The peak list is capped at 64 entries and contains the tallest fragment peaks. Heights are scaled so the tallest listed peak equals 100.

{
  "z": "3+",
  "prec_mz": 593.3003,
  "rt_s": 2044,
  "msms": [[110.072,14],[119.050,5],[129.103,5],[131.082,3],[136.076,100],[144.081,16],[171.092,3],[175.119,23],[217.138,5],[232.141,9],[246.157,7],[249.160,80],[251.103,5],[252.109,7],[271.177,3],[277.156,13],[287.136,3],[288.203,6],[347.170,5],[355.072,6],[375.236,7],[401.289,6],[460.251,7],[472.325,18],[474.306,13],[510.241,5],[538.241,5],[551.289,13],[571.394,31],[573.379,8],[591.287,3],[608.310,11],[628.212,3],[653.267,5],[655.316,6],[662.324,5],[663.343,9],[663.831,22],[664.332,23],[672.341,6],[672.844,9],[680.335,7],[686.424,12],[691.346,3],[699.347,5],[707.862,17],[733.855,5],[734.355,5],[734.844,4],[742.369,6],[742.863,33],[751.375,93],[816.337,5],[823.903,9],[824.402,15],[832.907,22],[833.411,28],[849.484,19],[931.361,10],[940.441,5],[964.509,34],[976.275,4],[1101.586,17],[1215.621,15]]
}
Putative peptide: LYSAQNHDYDVALLR
Confidence in the match: very high, 99%
PTMs: none | Elemental formula: C79H120N22O25 | Theoretical neutral mass: 1776.8795 Da | Share of listed intensity explained: 78% | Backbone bonds with an ion: 14 of 14 | Protein match: Transmembrane protease serine 5 (TMPRSS5, Q9H3S3) | Residues: 299-313 | Protein's organism: Homo sapiens | Observed mass: 1776.879 Da | Order taken from the database: none
Annotated peaks:
110.072  imm H
136.076  imm Y
175.119  y1
249.160  a2
251.103  internal YS
252.109  internal NH
271.177  y2-NH3
277.156  b2
287.136  internal SAQ
288.203  y2
401.289  y3
472.325  y4
551.289  y9 2+
571.394  y5
608.310  y10 2+
663.343  y11-H2O 2+
663.831  y11-NH3 2+
664.332  y11-NH3 2+ iso1
672.341  y11 2+
672.844  y11 2+ iso1
686.424  y6
699.347  y12-NH3 2+
707.862  y12 2+
742.369  y13-H2O 2+
742.863  y13-NH3 2+
751.375  y13 2+
823.903  y14-H2O 2+
824.402  y14-NH3 2+
832.907  y14 2+
833.411  y14 2+ iso1
849.484  y7
964.509  y8
1215.621  y10

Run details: Sampled organism(s): Homo sapiens. Fragmentation was carried out by HCD.